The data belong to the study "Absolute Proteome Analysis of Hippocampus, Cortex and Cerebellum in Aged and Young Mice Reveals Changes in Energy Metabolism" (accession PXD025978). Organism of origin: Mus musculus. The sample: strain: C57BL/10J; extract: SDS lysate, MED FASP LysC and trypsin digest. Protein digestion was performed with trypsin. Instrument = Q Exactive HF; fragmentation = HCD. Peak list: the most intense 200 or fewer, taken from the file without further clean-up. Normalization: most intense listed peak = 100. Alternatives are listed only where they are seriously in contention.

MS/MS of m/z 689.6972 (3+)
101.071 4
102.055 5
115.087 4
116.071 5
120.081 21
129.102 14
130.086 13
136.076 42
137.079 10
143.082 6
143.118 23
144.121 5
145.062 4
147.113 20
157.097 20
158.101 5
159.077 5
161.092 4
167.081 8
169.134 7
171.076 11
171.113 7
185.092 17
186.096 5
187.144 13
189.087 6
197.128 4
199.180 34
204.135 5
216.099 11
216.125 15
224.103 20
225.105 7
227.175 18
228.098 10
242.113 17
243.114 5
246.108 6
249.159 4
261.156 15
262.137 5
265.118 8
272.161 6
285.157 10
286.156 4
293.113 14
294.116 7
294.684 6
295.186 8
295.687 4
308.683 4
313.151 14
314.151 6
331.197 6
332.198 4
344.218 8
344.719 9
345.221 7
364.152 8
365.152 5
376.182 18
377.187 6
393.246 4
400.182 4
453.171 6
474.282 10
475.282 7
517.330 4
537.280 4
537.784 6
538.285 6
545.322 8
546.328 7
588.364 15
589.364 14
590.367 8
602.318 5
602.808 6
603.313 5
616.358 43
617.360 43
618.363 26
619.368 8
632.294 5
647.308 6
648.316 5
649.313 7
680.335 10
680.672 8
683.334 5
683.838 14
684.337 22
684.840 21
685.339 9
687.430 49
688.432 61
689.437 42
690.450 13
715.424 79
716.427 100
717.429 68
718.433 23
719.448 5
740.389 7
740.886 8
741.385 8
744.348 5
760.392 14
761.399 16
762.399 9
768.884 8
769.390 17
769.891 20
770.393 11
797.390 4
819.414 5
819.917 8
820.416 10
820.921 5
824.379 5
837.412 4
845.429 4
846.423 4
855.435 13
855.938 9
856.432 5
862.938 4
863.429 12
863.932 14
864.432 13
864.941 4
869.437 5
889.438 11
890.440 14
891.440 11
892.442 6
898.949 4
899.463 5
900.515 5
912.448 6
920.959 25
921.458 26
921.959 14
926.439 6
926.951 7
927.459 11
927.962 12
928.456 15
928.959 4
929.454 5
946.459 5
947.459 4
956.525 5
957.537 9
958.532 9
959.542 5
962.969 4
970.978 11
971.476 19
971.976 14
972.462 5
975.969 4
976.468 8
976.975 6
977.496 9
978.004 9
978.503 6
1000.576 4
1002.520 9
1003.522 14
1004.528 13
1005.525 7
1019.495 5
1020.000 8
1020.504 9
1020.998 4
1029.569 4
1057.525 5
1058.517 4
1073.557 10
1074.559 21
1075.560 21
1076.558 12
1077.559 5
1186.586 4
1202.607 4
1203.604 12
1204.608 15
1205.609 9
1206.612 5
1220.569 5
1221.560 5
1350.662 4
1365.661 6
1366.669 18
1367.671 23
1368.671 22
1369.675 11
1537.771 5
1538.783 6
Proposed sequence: ILMTELRTLATGYEVDGGK (confidence 0.99)
Mods: none
Error: -1.0 ppm
Explained intensity: 16%
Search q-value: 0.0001
Protein: DmX-like protein 2 (Dmxl2, Q8BPN8)
Residues: 2045-2063
Stretches of unproven order: T4-E5, L6-T11, G12-V15
Fragment annotation: E immonium = 102.055, y1-H2O = 129.102, y1-NH3 = 130.086, Y immonium = 136.076, Y immonium iso1 = 137.079, y1 = 147.113, a2 = 199.180, y2 = 204.135, b2 = 227.175, y3 = 261.156, y4 = 376.182, y4 iso1 = 377.187, y14^2 = 740.389, y14^2 iso1 = 740.886, y14^2 iso2 = 741.385, y8 = 824.379, y16-H2O^2 = 846.423, y16^2 = 855.435, y16^2 iso1 = 855.938, y16^2 iso2 = 856.432, y17-NH3^2 = 912.448, y17^2 = 920.959, y17^2 iso1 = 921.458, y17^2 iso2 = 921.959, y18^2 = 977.496, y18^2 iso1 = 978.004, y18^2 iso2 = 978.503
Another precursor seems to contribute: GLFRAAVPSGASTGIYEALELRDNDK, 4+, precursor 688.36. Ions: b2 = 171.113, b4 = 474.282, b5 = 545.322, b6 = 616.358, y5 = 647.308, b7 = 715.424, y6 = 760.392, y7 = 889.438, b10 = 956.525, y8 = 1002.520, y9 = 1073.557, y10 = 1202.607, y11 = 1365.661